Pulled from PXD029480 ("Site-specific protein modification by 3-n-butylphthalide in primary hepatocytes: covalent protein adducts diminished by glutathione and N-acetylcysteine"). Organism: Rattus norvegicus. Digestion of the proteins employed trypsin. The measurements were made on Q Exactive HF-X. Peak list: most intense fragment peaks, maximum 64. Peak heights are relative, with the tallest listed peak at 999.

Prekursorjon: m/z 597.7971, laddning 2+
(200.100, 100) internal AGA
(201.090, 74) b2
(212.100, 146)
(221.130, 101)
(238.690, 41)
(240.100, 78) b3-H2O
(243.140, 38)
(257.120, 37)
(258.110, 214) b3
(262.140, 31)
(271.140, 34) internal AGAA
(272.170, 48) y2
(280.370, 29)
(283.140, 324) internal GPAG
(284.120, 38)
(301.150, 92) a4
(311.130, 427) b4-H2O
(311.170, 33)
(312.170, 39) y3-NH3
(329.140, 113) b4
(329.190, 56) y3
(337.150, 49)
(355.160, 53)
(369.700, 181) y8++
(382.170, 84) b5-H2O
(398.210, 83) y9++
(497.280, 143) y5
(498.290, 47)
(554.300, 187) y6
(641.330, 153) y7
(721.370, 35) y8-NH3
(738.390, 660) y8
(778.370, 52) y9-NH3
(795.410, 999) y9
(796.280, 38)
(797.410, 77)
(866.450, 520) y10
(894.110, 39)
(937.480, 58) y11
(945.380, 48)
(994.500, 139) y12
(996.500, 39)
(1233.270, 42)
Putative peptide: EAGAAGPSGPAGPR
Chance of being right: 99%
Chemical formula: C49H79N17O18
Precursor mass error: +0.6 ppm
Backbone bonds with an ion: 10 of 13
Protein: Collagen alpha-2(I) chain (Col1a2, P02466)
Location: 701-714
Measured neutral mass: 1193.580 Da
Residues the ladder does not order: E1-A2, P10-A11, P13-R14